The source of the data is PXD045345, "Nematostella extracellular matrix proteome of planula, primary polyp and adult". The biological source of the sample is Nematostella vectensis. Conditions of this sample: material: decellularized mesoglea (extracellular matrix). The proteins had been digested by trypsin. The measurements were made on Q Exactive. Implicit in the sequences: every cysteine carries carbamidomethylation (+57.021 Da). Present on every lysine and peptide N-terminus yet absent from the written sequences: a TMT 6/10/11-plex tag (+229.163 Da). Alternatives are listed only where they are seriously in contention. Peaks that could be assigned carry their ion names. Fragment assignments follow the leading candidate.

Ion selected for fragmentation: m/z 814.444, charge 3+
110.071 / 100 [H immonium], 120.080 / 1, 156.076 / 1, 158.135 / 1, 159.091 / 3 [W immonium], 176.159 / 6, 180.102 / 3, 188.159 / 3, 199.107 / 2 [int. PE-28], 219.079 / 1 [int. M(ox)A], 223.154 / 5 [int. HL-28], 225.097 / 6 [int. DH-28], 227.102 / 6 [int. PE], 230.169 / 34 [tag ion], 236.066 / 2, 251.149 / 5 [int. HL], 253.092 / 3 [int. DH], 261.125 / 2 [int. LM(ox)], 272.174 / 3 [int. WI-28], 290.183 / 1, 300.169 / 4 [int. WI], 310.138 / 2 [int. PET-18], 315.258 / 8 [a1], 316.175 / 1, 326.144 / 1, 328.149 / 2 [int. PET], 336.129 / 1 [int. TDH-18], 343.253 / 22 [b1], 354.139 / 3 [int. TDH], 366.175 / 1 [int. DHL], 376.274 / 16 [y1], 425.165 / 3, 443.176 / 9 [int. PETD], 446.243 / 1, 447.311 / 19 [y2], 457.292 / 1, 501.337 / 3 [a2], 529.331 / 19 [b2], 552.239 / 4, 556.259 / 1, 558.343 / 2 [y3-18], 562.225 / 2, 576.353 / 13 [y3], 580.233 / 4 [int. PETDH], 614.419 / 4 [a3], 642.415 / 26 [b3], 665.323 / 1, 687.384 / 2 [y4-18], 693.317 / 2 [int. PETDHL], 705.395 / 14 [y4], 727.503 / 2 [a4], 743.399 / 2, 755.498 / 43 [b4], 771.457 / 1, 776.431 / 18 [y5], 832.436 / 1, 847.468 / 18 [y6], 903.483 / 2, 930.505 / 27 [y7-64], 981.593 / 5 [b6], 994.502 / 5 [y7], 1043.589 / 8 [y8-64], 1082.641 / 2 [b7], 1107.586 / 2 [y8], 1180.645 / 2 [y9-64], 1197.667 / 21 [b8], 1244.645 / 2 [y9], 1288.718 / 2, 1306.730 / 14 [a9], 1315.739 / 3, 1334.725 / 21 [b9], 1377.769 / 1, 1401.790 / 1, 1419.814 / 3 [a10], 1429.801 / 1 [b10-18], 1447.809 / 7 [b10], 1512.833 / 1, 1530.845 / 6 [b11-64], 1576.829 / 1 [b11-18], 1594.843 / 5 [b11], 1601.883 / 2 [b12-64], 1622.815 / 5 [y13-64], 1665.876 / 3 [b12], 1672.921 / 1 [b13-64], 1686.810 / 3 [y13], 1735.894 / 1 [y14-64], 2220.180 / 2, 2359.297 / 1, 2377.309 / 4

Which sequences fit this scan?
* LWILPETDHLM(ox)AAEEAK [very strong, 99%]

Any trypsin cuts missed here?
No site was missed.